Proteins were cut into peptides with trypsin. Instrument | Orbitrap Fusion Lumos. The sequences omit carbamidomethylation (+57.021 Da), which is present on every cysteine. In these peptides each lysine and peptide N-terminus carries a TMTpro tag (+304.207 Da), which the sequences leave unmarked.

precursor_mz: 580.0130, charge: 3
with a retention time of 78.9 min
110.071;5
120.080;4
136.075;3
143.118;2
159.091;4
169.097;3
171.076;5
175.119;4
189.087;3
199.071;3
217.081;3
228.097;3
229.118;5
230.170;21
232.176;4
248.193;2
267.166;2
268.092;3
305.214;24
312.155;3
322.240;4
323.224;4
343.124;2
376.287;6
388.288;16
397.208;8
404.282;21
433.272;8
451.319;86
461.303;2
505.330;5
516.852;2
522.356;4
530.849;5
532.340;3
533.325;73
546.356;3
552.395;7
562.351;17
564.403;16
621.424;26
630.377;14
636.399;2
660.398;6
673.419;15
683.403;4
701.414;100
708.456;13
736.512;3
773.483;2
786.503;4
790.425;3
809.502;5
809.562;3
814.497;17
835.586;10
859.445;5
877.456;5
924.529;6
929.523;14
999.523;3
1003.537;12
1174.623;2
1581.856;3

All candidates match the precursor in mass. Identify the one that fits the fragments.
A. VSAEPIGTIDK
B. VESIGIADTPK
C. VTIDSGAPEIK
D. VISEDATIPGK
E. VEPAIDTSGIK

Answer: E (VEPAIDTSGIK).

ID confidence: very high
Peaks accounted for: 169.10 PA internal; 171.08 TS-H2O internal; 189.09 TS internal; 199.07 DT-H2O internal; 217.08 DT internal; 229.12 ID internal; 305.21 intact tag; 376.29 a1; 397.21 PAID internal; 404.28 b1; 451.32 y1; 505.33 a2; 533.33 b2; 564.40 y2; 621.42 y3; 630.38 b3; 673.42 a4; 683.40 b4-H2O; 701.41 b4; 708.46 y4; 786.50 a5; 809.50 y5; 814.50 b5; 924.53 y6; 929.52 b6; 1174.62 b9